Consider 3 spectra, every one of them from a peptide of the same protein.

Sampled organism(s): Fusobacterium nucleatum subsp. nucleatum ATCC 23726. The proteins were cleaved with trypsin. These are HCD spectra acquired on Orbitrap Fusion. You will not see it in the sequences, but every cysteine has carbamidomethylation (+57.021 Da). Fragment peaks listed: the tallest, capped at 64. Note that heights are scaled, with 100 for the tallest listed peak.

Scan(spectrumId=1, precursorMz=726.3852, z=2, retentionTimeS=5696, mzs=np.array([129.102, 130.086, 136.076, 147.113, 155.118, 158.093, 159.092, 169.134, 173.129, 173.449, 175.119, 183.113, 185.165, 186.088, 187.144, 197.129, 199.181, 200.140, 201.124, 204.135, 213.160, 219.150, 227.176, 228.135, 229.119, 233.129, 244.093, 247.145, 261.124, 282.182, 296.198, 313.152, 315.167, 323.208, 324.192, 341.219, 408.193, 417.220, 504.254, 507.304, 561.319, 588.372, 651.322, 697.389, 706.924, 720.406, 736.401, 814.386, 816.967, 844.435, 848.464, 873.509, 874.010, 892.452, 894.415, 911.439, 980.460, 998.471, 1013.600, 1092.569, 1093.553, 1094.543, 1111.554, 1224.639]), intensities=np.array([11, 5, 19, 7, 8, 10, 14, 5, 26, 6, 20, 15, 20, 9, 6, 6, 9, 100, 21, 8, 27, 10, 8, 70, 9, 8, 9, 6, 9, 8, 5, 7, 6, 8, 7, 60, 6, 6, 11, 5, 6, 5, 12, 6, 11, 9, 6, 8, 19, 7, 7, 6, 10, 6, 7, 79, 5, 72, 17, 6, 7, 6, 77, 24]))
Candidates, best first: {"NLILSPYFSAGNR": 0.99}
Ions assigned: imm(Y) at 136.076 | y1-NH3+ at 158.093 | int LS-CO at 173.129 | y1+ at 175.119 | int LS-H2O at 183.113 | int LI-CO at 199.181 | a2+ at 200.140 | int LS at 201.124 | int LI at 227.176 | b2+ at 228.135 | int PY-CO at 233.129 | int PY at 261.124 | b3-H2O+ at 323.208 | b3-NH3+ at 324.192 | b3+ at 341.219 | int PYF at 408.193 | y4+ at 417.220 | y5+ at 504.254 | y6+ at 651.322 | y7+ at 814.386 | y8-NH3+ at 894.415 | y8+ at 911.439 | y9-H2O+ at 980.460 | y9+ at 998.471 | y10-H2O+ at 1093.553 | y10+ at 1111.554 | y11+ at 1224.639

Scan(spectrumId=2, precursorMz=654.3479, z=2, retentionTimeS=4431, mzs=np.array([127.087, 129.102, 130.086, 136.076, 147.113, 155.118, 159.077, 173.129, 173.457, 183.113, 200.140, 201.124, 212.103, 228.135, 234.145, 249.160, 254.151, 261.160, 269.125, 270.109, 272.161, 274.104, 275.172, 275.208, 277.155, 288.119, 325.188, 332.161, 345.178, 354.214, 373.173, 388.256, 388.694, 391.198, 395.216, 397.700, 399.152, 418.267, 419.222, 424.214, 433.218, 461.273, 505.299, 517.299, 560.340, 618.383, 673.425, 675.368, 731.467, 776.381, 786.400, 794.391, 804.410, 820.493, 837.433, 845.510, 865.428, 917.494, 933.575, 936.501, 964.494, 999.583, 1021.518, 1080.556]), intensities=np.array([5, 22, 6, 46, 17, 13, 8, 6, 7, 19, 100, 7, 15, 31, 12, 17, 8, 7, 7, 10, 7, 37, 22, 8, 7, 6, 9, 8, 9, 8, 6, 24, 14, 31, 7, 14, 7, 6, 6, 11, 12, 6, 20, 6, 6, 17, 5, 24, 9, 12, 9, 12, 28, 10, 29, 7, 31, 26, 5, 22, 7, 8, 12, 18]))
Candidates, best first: {"NLYLEGTEIGAK": 0.99}
Ions assigned: y1-H2O+ at 129.102 | y1-NH3+ at 130.086 | imm(Y) at 136.076 | y1+ at 147.113 | int GT at 159.077 | a2+ at 200.140 | y2-NH3+ at 201.124 | b2+ at 228.135 | int LY-CO at 249.160 | int EGT-H2O at 270.109 | y3+ at 275.172 | int LY at 277.155 | int EGT at 288.119 | y4+ at 388.256 | b3+ at 391.198 | y5+ at 517.299 | y7+ at 675.368 | y8-H2O+ at 786.400 | y8+ at 804.410 | y9+ at 917.494 | y10+ at 1080.556
Further peaks fit a co-eluting peptide: THRPTGGSAVGPNIISALSK (3+), giving y2+ at 234.145 | b3+ at 395.216 | y4+ at 418.267 | y5+ at 505.299 | y6+ at 618.383 | y7+ at 731.467 | b8+ at 794.391 | y8+ at 845.510 | b9+ at 865.428 | b10+ at 964.494 | y10+ at 999.583 | b11+ at 1021.518

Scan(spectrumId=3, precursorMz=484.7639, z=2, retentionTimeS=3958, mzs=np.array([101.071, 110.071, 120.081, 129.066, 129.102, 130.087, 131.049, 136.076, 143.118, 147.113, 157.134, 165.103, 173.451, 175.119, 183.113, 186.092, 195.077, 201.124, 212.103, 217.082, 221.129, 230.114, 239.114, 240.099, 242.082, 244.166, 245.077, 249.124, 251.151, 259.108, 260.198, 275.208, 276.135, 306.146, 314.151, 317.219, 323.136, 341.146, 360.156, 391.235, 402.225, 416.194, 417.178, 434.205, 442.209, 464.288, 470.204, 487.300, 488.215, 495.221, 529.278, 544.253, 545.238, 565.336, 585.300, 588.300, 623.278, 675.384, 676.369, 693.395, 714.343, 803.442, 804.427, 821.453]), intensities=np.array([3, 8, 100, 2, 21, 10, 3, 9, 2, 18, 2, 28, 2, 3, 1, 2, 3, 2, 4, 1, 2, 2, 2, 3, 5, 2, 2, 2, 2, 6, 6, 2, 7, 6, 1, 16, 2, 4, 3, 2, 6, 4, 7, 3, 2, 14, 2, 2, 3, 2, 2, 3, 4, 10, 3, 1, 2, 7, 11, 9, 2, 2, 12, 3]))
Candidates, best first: {"FQQTFGLK": 0.99}
Ions assigned: imm(Q) at 101.071 | imm(F) at 120.081 | y1-H2O+ at 129.102 | y1-NH3+ at 130.087 | y1+ at 147.113 | int QT-H2O at 212.103 | int TF-CO at 221.129 | int QT at 230.114 | int TF at 249.124 | b2-NH3+ at 259.108 | y2+ at 260.198 | b2+ at 276.135 | int TFG at 306.146 | y3+ at 317.219 | y7-H2O++ at 402.225 | int QTFG at 434.205 | y4+ at 464.288 | b4-NH3+ at 488.215 | y5+ at 565.336 | y6-H2O+ at 675.384 | y6-NH3+ at 676.369 | y6+ at 693.395 | y7-H2O+ at 803.442 | y7-NH3+ at 804.427 | y7+ at 821.453

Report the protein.
Outer membrane insertion signal domain protein (HMPREF0397_0690, D5RBV5).

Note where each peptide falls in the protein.
NLYLEGTEIGAK (55-66), FQQTFGLK (104-111), NLILSPYFSAGNR (122-134).

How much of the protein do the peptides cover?
Coverage 13% (33/246 residues).